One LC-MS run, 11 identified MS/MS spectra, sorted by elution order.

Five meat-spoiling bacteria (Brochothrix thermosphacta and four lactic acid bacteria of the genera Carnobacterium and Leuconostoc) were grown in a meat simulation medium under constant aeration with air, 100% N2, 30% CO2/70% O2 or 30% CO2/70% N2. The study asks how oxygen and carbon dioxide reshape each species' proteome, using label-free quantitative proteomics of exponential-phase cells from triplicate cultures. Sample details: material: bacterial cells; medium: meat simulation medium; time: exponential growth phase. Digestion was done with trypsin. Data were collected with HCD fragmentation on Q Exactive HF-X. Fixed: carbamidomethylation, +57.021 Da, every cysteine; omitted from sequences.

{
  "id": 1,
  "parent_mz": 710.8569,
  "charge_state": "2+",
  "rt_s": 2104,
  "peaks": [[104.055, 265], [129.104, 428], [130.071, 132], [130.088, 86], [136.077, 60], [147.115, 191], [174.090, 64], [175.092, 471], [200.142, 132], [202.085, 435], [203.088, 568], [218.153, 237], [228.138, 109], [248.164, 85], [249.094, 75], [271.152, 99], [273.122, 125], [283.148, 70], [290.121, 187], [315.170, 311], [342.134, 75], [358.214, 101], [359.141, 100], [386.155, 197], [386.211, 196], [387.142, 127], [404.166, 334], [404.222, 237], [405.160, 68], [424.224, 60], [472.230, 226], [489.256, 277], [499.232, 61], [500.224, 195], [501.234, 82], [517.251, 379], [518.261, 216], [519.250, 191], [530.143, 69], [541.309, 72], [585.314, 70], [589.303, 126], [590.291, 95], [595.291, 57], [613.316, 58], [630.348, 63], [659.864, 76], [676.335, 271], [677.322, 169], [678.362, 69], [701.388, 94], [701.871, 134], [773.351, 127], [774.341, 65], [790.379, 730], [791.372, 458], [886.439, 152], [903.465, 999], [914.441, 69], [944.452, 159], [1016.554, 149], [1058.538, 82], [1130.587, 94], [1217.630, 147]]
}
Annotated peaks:
y1 +K 147.115
y2 +A 218.153
y4 +GE 404.222
y5 +N 518.261
y6 +A 589.303
y7 +S 676.335
y8 +N 790.379
y9 +I 903.465
y10 +I 1016.554
y11 +N 1130.587
y12 +S 1217.630
b2 +MA 203.088
b3 +S 290.121
b4 +N 404.166
b5 +I 517.251
y1-H2O 129.104
y1-NH3 130.088
y2-H2O 200.142
y4-H2O 386.211
y5-NH3 501.234
y8-NH3 773.351
y9-NH3 886.439
b4-H2O 386.155
b4-NH3 387.142
b5-NH3 500.224
b6-NH3 613.316
a2 175.092
a5 489.256
internal-SN-CO 174.090
internal-SN 202.085
internal-NI 228.138
internal-ASN 273.122
internal-SNI 315.170
immonium M 104.055
Likeliest peptide: MASNIINSANGEAK isolated at M+1
Conf.: almost certain, 99%

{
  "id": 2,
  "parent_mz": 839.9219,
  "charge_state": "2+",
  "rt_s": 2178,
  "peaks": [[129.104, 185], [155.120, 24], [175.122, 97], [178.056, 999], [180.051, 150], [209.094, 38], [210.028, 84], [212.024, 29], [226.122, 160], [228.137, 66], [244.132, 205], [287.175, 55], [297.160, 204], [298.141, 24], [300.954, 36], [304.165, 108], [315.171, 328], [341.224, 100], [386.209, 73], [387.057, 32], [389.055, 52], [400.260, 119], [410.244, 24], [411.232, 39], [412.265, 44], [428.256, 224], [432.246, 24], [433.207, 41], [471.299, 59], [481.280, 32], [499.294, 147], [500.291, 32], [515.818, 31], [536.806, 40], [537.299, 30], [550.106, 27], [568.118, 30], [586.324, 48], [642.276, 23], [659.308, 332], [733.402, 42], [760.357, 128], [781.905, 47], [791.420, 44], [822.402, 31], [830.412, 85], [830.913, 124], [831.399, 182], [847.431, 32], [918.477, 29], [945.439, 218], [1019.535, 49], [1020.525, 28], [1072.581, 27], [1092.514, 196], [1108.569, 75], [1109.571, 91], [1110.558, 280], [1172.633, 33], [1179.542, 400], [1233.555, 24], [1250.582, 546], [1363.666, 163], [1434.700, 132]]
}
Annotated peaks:
y1 +R 175.122
y2 +E 304.165
y3 +E 433.207
y5 +PE 659.308
y6 +T 760.357
y7 +A 831.399
y8 +N 945.439
y9 +F 1092.514
y10 +S 1179.542
y11 +A 1250.582
y12 +I 1363.666
y13 +A 1434.700
y14^2 +K 781.905
b2 +DK 244.132
b3 +A 315.171
b4 +I 428.256
b5 +A 499.294
b6 +S 586.324
b7 +F 733.402
b9 +NA 918.477
b10 +T 1019.535
y5-NH3 642.276
y11-NH3 1233.555
b2-H2O 226.122
b3-H2O 297.160
b3-NH3 298.141
b4-H2O 410.244
b4-NH3 411.232
b5-H2O 481.280
a3 287.175
a4 400.260
a5 471.299
prec-H2O^2 830.412
prec-NH3^2 830.913
Likeliest peptide: DKAIASFNATPEEER isolated at M+1
Conf.: almost certain, 99%

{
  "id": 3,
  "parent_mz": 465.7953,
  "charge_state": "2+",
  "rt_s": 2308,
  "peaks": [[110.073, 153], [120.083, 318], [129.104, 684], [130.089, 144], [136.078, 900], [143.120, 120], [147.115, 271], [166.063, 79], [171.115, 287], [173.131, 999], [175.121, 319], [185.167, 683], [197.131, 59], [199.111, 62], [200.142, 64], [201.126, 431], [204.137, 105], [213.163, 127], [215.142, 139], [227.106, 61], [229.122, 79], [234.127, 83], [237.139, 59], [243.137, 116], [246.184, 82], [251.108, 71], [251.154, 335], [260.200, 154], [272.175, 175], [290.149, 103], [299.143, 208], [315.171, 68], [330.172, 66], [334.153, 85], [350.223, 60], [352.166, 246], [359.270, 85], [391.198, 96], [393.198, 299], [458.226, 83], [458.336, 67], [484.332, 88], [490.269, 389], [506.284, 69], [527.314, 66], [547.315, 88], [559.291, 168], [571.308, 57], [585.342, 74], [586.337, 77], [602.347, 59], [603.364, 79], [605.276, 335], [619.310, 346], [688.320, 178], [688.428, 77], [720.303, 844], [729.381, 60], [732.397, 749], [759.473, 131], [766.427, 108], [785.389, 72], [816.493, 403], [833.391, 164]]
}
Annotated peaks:
y1 +K 147.115
y2 +V 246.184
y3 +I 359.270
y4 +V 458.336
y6 +TE 688.428
y7 +A 759.473
y8 +G 816.493
b2 +LG 171.115
y1-H2O 129.104
y1-NH3 130.089
a2 143.120
Likeliest peptide: LGATEVIVK isolated at M+1
Conf.: highly likely, 90%

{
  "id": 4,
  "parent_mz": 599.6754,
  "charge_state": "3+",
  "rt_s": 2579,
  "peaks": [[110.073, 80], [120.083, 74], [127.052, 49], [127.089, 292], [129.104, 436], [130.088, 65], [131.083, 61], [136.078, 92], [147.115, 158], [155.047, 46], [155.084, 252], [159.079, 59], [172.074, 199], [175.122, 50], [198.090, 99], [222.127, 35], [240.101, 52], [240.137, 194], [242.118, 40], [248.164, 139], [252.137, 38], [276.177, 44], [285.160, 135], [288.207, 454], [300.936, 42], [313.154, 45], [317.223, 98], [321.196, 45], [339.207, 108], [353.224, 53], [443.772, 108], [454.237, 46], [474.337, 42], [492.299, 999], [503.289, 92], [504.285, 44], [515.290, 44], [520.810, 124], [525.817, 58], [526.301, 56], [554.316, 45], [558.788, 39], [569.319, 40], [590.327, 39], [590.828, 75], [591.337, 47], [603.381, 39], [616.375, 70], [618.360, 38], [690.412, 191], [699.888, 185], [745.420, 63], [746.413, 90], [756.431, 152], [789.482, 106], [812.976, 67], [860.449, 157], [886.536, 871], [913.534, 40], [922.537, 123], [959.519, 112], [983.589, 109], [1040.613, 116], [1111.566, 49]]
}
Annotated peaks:
y1 +R 175.122
y2 +L 288.207
y4 +TD 504.285
y6 +EI 746.413
y10^2 618.360
y11^2 +Y 699.888
y12^2 +I 756.431
y13^2 +L 812.976
b2 +GN 172.074
b3 +L 285.160
b8 913.534
b10^2 +HE 590.327
b2-NH3 155.047
immonium H 110.073
immonium Y 136.078
b10^2 13C 590.828
Likeliest peptide: GNLIYRPVHEITDLR isolated at M+1
Conf.: almost certain, 99%

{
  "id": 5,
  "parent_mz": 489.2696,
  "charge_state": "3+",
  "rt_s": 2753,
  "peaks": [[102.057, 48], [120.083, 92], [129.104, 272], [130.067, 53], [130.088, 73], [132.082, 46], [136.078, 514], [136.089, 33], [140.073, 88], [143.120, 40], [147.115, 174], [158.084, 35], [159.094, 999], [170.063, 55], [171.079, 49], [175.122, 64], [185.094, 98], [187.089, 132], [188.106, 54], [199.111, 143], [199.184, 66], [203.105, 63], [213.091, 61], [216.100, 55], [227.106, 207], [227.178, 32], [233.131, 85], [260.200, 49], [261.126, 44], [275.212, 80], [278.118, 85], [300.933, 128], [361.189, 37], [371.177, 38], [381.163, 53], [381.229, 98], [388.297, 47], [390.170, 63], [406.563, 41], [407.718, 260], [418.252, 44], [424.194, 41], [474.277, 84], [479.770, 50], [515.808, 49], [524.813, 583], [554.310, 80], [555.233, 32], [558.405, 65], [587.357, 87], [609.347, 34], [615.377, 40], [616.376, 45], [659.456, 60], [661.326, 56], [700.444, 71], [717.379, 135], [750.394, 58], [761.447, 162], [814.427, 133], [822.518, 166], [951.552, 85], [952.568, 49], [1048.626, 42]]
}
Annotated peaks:
y1 +K 147.115
y2 +K 275.212
y3 +I 388.297
y5 +GL 558.405
y6 +T 659.456
y7 +Y 822.518
y9 +PE 1048.626
y9^2 524.813
y1-H2O 129.104
y1-NH3 130.088
y9-H2O^2 515.808
y10-NH3^2 609.347
b2-H2O 213.091
a1 102.057
a2 203.105
internal-PE-CO 199.111
internal-LI-CO 199.184
internal-PE 227.106
internal-LI 227.178
internal-PEY 390.170
internal-PEYTGL 661.326
immonium Y 136.078
immonium W 159.094
Likeliest peptide: ETWPEYTGLIKK isolated at M+1
Conf.: almost certain, 99%

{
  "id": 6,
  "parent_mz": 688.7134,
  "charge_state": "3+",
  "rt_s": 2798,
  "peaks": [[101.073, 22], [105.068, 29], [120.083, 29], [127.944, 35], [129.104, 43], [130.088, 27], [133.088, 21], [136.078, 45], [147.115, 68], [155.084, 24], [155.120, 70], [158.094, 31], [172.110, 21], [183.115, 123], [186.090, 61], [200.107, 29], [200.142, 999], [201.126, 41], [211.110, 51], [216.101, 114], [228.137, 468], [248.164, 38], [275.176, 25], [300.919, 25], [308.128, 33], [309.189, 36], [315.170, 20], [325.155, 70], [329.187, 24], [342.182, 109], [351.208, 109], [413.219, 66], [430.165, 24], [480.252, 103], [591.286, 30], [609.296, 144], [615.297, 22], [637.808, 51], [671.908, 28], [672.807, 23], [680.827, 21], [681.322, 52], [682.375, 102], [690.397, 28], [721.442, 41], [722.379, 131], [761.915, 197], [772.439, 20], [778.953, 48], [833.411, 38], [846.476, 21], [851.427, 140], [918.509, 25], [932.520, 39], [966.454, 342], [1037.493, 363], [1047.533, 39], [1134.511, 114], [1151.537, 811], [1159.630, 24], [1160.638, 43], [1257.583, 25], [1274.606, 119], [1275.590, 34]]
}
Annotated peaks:
y1 +K 147.115
y2 +T 248.164
y8 846.476
y12^2 671.908
y13^2 +V 721.442
y14^2 +D 778.953
y17^2 +SGY 932.520
b2 +QA 200.107
y1-H2O 129.104
y1-NH3 130.088
a1 101.073
a2 172.110
prec-H2O^3 682.375
immonium Y 136.078
Likeliest peptide: QASGYDVQLVRPPYGAITK isolated at M+1
Conf.: highly likely, 90%

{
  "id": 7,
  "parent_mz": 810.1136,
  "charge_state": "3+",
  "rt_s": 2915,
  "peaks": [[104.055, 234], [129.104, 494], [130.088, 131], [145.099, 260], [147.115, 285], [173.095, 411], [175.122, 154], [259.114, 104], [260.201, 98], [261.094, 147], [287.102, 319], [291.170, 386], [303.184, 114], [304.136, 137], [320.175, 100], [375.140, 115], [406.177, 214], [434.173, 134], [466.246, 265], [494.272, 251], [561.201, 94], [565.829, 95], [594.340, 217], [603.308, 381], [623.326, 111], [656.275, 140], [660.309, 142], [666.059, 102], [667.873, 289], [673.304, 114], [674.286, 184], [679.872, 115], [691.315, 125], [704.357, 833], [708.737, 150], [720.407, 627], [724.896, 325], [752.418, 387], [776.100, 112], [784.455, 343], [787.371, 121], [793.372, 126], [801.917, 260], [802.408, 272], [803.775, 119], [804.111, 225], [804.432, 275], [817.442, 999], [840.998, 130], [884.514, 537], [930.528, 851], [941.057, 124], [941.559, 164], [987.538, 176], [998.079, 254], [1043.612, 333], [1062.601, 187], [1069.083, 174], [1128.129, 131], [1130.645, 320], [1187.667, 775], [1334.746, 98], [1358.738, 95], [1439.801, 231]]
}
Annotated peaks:
y1 +K 147.115
y3 +GS 291.170
y10 987.538
y10^2 494.272
y14 1439.801
y14^2 720.407
y15^2 +K 784.455
y16^2 +I 840.998
y17^2 +S 884.514
y18^2 +L 941.057
y19^2 +N 998.079
y20^2 +E 1062.601
y20^3 708.737
y21^2 +M 1128.129
y21^3 752.418
y22^3 +A 776.100
b2 +TA 173.095
b3 +M 304.136
b6 +ENL 660.309
b20^2 1069.083
y1-H2O 129.104
y1-NH3 130.088
a2 145.099
prec-H2O^3 803.775
prec-NH3^3 804.111
internal-MEN 375.140
immonium M 104.055
y18^2 13C 941.559
Likeliest peptide: TAMENLSIKPIIEPIRGGTDGSK isolated at M+1
Conf.: almost certain, 99%

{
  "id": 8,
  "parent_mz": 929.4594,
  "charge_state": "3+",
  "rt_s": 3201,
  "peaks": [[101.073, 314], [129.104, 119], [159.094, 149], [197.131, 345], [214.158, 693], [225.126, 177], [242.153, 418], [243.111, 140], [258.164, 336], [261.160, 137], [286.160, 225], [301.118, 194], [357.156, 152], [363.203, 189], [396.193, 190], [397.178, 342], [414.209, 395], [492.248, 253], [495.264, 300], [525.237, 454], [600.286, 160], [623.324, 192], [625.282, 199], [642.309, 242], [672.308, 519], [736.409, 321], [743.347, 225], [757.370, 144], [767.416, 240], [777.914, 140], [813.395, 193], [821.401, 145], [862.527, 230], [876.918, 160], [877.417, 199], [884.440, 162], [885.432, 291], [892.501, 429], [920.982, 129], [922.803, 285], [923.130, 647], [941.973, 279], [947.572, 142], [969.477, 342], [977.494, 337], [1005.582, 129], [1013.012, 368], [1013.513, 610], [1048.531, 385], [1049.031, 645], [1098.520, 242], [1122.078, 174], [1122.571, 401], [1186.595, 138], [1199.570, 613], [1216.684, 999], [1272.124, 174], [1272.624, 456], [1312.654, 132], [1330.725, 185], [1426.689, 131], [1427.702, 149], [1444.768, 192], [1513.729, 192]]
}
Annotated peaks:
y3 +TSR 363.203
y4 +E 492.248
y6 +FK 767.416
y8 +SD 969.477
y9 +E 1098.520
y10 +T 1199.570
y10^2 600.286
y11 +I 1312.654
y12 +N 1426.689
y13 +S 1513.729
y13^2 757.370
y14^2 +Q 821.401
y15^2 +Q 885.432
y16^2 +L 941.973
y17^2 +A 977.494
y18^2 +A 1013.012
y19^2 +A 1048.531
y23^2 1272.124
b2 +QL 242.153
y15-NH3^2 876.918
b2-NH3 225.126
b4-H2O 396.193
b4-NH3 397.178
b5-NH3 525.237
b6-NH3 672.308
b7-NH3 743.347
b8-H2O 813.395
b9-H2O 884.440
a1 101.073
a2 214.158
prec-H2O^3 922.803
prec-NH3^3 923.130
internal-GDQ 301.118
y15-NH3^2 13C 877.417
y18^2 13C 1013.513
y19^2 13C 1049.031
y23^2 13C 1272.624
y12 13C 1427.702
Likeliest peptide: QLGDQFAAALQQSNITESDFKETSR isolated at M+2
Conf.: highly likely, 85%
Other candidates: another sequence or form (less likely, 15%)

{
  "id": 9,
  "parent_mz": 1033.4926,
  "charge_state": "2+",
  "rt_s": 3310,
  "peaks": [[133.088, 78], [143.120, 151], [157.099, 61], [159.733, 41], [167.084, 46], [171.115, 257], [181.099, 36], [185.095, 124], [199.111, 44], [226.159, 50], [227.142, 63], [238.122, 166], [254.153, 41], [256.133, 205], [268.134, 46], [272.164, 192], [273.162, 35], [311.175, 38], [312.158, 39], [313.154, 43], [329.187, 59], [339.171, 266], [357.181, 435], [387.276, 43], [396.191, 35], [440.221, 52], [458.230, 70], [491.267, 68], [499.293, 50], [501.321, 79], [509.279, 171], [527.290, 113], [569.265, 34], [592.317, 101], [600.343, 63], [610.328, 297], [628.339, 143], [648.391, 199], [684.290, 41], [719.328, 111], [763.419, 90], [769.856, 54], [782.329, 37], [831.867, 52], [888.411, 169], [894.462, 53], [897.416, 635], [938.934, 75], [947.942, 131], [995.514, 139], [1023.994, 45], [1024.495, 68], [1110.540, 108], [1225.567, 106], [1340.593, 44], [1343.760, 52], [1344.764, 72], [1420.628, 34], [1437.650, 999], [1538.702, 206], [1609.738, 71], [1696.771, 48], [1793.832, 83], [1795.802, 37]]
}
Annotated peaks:
y3 +RVL 387.276
y4 +N 501.321
y5 +F 648.391
y6 +D 763.419
y7 +M 894.462
y8 +T 995.514
y9 +D 1110.540
y10 +D 1225.567
y11 +D 1340.593
y12 +P 1437.650
y12^2 719.328
y13 +T 1538.702
y13^2 769.856
y14 +A 1609.738
y15 +S 1696.771
y16 +P 1793.832
y16^2 897.416
y17^2 +T 947.942
b2 +GL 171.115
b3 +T 272.164
b6 +PSA 527.290
b7 +T 628.339
y12-NH3 1420.628
y16-H2O^2 888.411
y17-H2O^2 938.934
b3-H2O 254.153
b6-H2O 509.279
b7-H2O 610.328
a2 143.120
a6 499.293
a7 600.343
prec-H2O^2 1023.994
internal-PS-CO 157.099
internal-PS-H2O 167.084
internal-TP-H2O 181.099
internal-PS 185.095
internal-TP 199.111
internal-PSA-H2O 238.122
internal-PSA 256.133
internal-TPSA 357.181
internal-PSATPD 569.265
prec-H2O^2 13C 1024.495
Likeliest peptide: GLTPSATPDDDTMDFNRVL isolated at M+1
Conf.: almost certain, 99%

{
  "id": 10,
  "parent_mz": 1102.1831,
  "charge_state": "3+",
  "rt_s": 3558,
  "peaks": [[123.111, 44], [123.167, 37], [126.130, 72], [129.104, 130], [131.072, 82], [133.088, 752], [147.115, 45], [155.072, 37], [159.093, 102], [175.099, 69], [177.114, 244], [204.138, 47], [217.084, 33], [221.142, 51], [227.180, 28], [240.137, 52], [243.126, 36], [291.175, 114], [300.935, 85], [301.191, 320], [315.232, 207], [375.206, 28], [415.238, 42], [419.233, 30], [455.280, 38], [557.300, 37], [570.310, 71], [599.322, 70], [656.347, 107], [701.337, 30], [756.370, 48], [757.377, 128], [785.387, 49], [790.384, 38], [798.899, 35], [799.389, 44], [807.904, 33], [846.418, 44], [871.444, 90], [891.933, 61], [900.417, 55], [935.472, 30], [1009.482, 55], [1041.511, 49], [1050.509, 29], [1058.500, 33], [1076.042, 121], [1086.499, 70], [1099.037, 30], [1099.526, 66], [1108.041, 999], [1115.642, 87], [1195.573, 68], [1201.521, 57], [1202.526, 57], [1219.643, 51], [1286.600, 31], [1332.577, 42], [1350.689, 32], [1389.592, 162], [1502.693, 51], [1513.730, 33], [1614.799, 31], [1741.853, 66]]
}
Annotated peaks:
y1 +K 147.115
y2 +G 204.138
y3 +P 301.191
y4 +N 415.238
y6 +PS 599.322
y7 +G 656.347
y8 +E 785.387
y9 +D 900.417
y10 +W 1086.499
y11 +D 1201.521
y12 +M 1332.577
y13 +G 1389.592
y14 +L 1502.693
b4 455.280
b5 +D 570.310
b7 +GE 756.370
b10 +SSQ 1058.500
b12 +LD 1286.600
b14 +NL 1513.730
b14^2 757.377
b15 +T 1614.799
b15^2 807.904
y1-H2O 129.104
y5-NH3^2 243.126
b15-H2O^2 798.899
b15-NH3^2 799.389
b16-H2O^2 891.933
immonium W 159.093
y11 13C 1202.526
Likeliest peptide: RNIADGESSQLDNLTWLGMDWDEGPSNPGK isolated at M+2
Conf.: almost certain, 98%

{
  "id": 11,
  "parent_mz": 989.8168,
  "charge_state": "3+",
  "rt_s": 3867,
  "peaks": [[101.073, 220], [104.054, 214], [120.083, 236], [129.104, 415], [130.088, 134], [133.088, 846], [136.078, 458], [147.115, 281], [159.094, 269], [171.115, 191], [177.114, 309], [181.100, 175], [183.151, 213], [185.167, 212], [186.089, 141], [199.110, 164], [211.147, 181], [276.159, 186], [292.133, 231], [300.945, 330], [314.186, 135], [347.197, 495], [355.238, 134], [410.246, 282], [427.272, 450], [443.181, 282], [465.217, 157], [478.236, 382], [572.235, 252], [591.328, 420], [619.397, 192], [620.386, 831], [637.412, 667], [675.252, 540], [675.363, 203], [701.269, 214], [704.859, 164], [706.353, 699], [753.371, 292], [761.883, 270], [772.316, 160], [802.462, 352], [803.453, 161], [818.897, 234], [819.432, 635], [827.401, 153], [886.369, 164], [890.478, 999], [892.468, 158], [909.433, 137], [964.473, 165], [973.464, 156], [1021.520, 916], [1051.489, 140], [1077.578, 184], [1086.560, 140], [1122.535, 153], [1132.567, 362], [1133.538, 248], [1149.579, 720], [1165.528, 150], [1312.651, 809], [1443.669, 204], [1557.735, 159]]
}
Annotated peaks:
y1 +K 147.115
y2 +E 276.159
y3 +A 347.197
y4 +M 478.236
y5 +L 591.328
y6 +D 706.353
y7 +I 819.432
y8 +A 890.478
y9 +M 1021.520
y10 +Q 1149.579
y11 +Y 1312.651
y13 +NM 1557.735
b2 +QG 186.089
b3 +K 314.186
b4 +L 427.272
b6 +PL 637.412
b13^2 704.859
b14^2 +N 761.883
b15^2 +M 827.401
y1-H2O 129.104
y1-NH3 130.088
b4-NH3 410.246
b6-H2O 619.397
b6-NH3 620.386
b14-NH3^2 753.371
b15-NH3^2 818.897
a1 101.073
internal-PT-CO 171.115
internal-PT-H2O 181.100
internal-LP-CO 183.151
internal-PT 199.110
internal-LP 211.147
internal-YQ 292.133
internal-PTED 443.181
internal-PTEDEE 701.269
immonium M 104.054
immonium Y 136.078
Likeliest peptide: QGKLPLPTEDEEANMYQMAIDLMAEK isolated at M+2
Conf.: highly likely, 95%